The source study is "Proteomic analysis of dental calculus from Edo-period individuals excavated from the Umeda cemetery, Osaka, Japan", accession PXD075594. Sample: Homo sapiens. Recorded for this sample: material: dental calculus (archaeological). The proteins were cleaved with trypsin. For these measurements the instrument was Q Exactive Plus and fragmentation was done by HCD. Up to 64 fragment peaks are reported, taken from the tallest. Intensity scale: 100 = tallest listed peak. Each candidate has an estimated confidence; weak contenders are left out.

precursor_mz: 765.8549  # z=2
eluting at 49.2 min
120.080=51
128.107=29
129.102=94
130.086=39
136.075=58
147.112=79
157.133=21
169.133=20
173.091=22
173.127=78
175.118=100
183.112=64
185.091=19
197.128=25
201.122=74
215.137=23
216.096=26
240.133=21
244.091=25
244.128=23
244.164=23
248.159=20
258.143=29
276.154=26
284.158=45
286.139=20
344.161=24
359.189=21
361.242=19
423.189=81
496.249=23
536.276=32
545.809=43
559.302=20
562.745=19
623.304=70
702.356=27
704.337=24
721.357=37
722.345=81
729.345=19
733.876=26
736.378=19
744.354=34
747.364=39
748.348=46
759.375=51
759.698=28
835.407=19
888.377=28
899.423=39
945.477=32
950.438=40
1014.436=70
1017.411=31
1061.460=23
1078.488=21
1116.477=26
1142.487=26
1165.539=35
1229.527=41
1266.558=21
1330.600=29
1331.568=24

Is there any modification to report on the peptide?
Reportable modification: yes; dioxidation on M7 and oxidation on M11.

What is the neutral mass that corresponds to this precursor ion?
1529.695 Da [(m/z − 1.00728) × 2].

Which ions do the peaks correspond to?
y1 +K 147.112; y2 +E 276.154; y3 +M[Oxidation] 423.189; y4 +I 536.276; y5 +S 623.304; y6 +L 736.378; y7 +M[Dioxidation] 899.423; y8 +D 1014.436; y9 +Q 1142.487; y10 +S 1229.527; y11 +T 1330.600; b2 +VT 201.122; y1-18 129.102; y1-17 130.086; y2-18 258.143; y3-64 359.189; y5-64 559.302; y8-64 950.438; y9-18^2 562.745; y10-64 1165.539; b2-18 183.112; b3-18 284.158; a2 173.127

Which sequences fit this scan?
1. VTTSQDM[Dioxidation]LSIM[Oxidation]EK 0.90

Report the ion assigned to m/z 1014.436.
m/z 1014.436 is labelled y8, which refers to the last 8 residues (DMLSIMEK), charge 1+.